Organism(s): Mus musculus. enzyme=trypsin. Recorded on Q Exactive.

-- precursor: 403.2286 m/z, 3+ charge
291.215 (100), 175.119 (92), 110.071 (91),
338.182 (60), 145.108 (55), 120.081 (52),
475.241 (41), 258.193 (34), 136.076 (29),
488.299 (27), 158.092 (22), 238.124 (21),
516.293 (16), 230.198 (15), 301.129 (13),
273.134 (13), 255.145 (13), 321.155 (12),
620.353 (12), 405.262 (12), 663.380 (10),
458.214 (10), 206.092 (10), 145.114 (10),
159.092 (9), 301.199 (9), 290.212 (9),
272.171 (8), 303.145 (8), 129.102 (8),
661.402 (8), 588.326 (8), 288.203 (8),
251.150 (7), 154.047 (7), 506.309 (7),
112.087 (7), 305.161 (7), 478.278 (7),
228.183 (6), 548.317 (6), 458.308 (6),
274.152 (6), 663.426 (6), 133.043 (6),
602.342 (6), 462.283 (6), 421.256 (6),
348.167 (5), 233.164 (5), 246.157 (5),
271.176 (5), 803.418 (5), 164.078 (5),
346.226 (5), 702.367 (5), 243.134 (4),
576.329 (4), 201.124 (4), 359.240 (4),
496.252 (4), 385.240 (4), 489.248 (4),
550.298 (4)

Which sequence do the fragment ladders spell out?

For precursor m/z 403.2286 and charge 3+: neutral mass 1206.664 Da.

y series, read from the C-terminus, starting from water plus a proton (19.018):
y1 175.119: +156.101 = R
y2 338.182: +163.063 = Y
y3 475.241: +137.059 = H
y4 588.326: +113.085 = L/I
y5 702.367: +114.041 = N
y6 803.418: +101.051 = T
The gap from the last y ion to the whole peptide (MH+) is 404.25, which corresponds to tentatively F + L/I, after taking off the terminal +144.10, order unknown

The b series goes from the N-terminus, and its starting value is a proton (1.007):
b1 258.193: +257.186 = L/I with the terminal +144.10
b2 405.262: +147.069 = F
b3 506.309: +101.047 = T
b4 620.353: +114.044 = N

The peptide assignment is (itraq4)-IFTNLHYR, for which the calculated mass is 1206.663 Da. The ladders do not distinguish L from I.

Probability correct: 99%
Peak assignments: imm. H at 110.07 | imm. R-NH3 at 112.09 | imm. F at 120.08 | imm. Y at 136.08 | tag ion at 145.11 | y(1)-NH3 at 158.09 | y(1) at 175.12 | a(1) at 230.20 | y(3)(2+) at 238.12 | LH internal at 251.15 | b(1) at 258.19 | HY-CO internal at 273.13 | HY internal at 301.13 | y(2)-NH3 at 321.16 | y(2) at 338.18 | b(2) at 405.26 | y(3)-NH3 at 458.21 | y(3) at 475.24 | b(3)-H2O at 488.30 | b(3) at 506.31 | y(4) at 588.33 | b(4)-H2O at 602.34 | b(4) at 620.35 | y(5) at 702.37 | y(6) at 803.42